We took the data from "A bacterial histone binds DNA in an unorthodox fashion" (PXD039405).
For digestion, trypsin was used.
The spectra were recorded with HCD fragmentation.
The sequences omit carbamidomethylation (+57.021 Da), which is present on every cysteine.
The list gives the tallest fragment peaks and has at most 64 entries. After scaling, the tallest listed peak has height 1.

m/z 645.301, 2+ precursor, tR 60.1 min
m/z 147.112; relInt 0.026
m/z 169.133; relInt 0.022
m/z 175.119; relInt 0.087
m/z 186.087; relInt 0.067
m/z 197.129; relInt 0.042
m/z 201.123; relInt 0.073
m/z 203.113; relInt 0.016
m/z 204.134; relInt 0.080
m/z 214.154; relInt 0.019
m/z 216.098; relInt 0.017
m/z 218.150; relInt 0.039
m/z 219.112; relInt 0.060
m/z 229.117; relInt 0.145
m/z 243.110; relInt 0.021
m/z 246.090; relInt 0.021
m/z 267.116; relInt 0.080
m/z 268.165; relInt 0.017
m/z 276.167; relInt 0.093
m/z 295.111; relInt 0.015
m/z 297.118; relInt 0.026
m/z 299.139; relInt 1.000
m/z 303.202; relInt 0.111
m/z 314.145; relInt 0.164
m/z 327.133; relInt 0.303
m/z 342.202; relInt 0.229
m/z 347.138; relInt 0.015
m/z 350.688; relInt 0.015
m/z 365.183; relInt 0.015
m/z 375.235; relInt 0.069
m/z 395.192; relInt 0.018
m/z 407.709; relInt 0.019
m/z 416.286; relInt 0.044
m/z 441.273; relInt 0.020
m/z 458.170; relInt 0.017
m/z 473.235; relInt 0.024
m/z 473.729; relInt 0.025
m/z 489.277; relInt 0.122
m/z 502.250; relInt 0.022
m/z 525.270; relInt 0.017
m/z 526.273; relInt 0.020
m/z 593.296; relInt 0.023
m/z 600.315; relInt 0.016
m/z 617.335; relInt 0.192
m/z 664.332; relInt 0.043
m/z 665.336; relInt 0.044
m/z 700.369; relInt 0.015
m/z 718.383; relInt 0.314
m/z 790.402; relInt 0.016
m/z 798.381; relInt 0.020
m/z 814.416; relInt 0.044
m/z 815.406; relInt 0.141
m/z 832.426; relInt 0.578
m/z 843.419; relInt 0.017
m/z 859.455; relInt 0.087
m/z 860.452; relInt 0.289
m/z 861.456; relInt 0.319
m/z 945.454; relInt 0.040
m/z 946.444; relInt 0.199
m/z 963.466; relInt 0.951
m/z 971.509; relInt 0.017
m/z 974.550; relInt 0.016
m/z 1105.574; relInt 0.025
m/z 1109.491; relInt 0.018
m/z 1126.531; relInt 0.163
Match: YYMNTQNVTR
Confidence: almost certain
Elemental formula: C55H84N16O18S
Share of listed intensity explained: 68%
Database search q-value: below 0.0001
Protein match: Outer membrane protein beta-barrel domain-containing protein (B9G79_09355, A0A1Z3N8J2)
Position in protein: 150-159
Taxon: Bdellovibrio bacteriovorus
Precursor neutral mass: 1288.587 Da
Residues the ladder does not order: none
Assignments: y1 at 175.12; VT internal at 201.12; NT internal at 216.10; QN internal at 243.11; MN internal at 246.09; YM-CO internal at 267.12; y2 at 276.17; YM internal at 295.11; a2 at 299.14; b2 at 327.13; MNT internal at 347.14; y6-H2O++ at 350.69; y3 at 375.24; y7-H2O++ at 407.71; b3 at 458.17; y8-H2O++ at 473.24; y4 at 489.28; y5-NH3 at 600.32; y5 at 617.34; y6-H2O at 700.37; y6 at 718.38; y7-H2O at 814.42; y7-NH3 at 815.41; y7 at 832.43; y8-H2O at 945.45; y8-NH3 at 946.44; y8 at 963.47; y9 at 1126.53